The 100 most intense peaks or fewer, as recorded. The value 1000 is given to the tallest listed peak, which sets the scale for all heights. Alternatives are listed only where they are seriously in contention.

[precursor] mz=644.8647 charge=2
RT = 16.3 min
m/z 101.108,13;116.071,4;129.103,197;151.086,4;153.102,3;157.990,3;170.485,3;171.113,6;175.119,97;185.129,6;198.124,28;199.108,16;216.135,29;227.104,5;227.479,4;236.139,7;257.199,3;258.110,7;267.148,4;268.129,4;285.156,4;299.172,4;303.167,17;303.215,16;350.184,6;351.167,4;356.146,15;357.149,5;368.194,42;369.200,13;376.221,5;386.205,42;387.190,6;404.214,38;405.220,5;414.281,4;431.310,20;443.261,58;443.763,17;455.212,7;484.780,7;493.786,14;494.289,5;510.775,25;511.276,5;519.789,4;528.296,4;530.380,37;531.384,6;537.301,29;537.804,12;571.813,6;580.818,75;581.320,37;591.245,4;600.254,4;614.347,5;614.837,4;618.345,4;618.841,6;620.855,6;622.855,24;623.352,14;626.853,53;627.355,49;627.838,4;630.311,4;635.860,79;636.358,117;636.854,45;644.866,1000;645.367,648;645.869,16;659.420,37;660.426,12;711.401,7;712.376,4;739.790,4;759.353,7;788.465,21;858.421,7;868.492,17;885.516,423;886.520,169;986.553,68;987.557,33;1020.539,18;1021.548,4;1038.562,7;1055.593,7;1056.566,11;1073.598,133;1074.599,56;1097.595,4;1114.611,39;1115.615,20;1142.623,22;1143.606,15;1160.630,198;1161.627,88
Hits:
- KSSTPEEVKKR: 99%
Modified residues: none
Formula: C54H97N17O19
Monoisotopic mass: 1287.7147 Da
Matched intensity: 85%
Bond coverage: 10 of 10
Protein: Cofilin-1 (CFL1, P23528)
Position in protein: 22-32
What each peak is:
- precursor++, 644.866
- precursor++ isotope, 645.367
- y7, 885.516
- y10, 1160.630
- y7 isotope, 886.520
- y9, 1073.598
- precursor-NH3++, 636.358
- y1, 175.119
- y10 isotope, 1161.627
- precursor-H2O++, 635.860
- y10++, 580.818
- y7++, 443.261
- y9 isotope, 1074.599
- precursor-NH3++ isotope, 636.854
- b4-H2O, 386.205
- b10, 1114.611
- b4, 404.214
- y5, 659.420
- y10++ isotope, 581.320
- y4, 530.380
- y9++, 537.301
- b2, 216.135
- b2-H2O, 198.124
- y10-H2O, 1142.623
- y6, 788.465
- b10 isotope, 1115.615
- y3, 431.310
- y7++ isotope, 443.763
- y7-NH3, 868.492
- b3, 303.167
- y2, 303.215
- b2-NH3, 199.108
- precursor++ 2nd isotope, 645.869
- int(PEE), 356.146
- y10-NH3, 1143.606
- y8++, 493.786
- a1, 101.108
- y9++ isotope, 537.804
- y5 isotope, 660.426
- y9-NH3, 1056.566
- b7, 759.353
- y8-H2O++, 484.780
- b8, 858.421
- int(PEEVKK), 711.401
- y9-H2O, 1055.593
- int(PEEV), 455.212
- b4-NH3, 387.190
- y10-H2O++, 571.813
- y4 isotope, 531.384
- a4, 376.221
- int(PE), 227.104
- b4 isotope, 405.220
- y8++ isotope, 494.289
- int(PEE) isotope, 357.149
- y3-NH3, 414.281
- b10-NH3, 1097.595
- b6, 630.311
- y9-H2O++, 528.296
- b3-H2O, 285.156
- int(KK), 257.199

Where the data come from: The biological source of the sample is Homo sapiens. Experimental condition: material: cell line; strain: PEO1. The peptides come from proteins digested with trypsin. The spectra were recorded with HCD fragmentation.